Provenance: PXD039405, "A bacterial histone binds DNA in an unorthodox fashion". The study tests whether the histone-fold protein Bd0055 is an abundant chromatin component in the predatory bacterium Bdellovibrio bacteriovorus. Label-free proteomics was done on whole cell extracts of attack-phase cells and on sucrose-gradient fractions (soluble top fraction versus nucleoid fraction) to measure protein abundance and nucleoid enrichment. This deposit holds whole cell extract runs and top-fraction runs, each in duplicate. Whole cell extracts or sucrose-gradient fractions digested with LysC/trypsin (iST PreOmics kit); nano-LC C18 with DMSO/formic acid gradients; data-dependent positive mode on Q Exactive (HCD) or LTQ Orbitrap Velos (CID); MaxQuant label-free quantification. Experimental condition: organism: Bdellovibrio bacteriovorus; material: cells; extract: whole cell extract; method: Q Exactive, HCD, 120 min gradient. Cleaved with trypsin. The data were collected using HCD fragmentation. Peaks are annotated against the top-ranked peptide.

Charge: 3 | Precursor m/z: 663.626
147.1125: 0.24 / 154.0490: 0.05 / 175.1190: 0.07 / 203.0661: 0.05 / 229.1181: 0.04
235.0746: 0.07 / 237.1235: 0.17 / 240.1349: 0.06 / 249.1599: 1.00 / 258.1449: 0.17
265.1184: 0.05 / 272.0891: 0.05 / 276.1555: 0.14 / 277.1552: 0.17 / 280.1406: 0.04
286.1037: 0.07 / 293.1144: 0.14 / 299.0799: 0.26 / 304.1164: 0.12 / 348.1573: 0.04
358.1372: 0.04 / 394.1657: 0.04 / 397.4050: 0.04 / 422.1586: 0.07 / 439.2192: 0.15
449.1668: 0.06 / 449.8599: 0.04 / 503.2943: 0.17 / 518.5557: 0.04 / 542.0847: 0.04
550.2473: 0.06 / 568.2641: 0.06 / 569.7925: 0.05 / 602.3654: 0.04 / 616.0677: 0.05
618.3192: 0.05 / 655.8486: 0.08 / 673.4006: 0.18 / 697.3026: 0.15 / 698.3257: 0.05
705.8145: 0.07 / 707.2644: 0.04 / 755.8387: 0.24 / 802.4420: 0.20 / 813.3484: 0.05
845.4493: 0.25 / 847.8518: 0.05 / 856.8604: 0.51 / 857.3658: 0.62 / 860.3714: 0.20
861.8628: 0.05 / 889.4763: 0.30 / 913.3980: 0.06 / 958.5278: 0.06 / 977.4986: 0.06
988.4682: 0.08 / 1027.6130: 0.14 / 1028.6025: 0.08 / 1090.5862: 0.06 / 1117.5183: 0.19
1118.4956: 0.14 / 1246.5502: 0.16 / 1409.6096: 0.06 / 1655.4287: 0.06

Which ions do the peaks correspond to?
{"y1": 147.1125, "y2": 276.1555, "y3": 439.2192, "y4": 568.2641, "y5": 697.3026, "y6": 860.3714, "y7": 988.4682, "y8": 1117.5183, "y9": 1246.5502, "y10": 1409.6096, "y11++": 755.8387, "y12++": 813.3484, "y13++": 856.8604, "y14++": 913.3980, "b2": 277.1552, "b13++": 857.3658, "y2-H2O": 258.1449, "y4-H2O": 550.2473, "y13-H2O++": 847.8518, "a2": 249.1599, "int SD": 203.0661, "int TY-CO": 237.1235, "int TY": 265.1184, "int SDT-H2O": 286.1037, "int YE": 293.1144, "int SDT": 304.1164, "int YEE": 422.1586}

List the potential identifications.
YLSDTYEEKYEEYEK [near certain, 99%]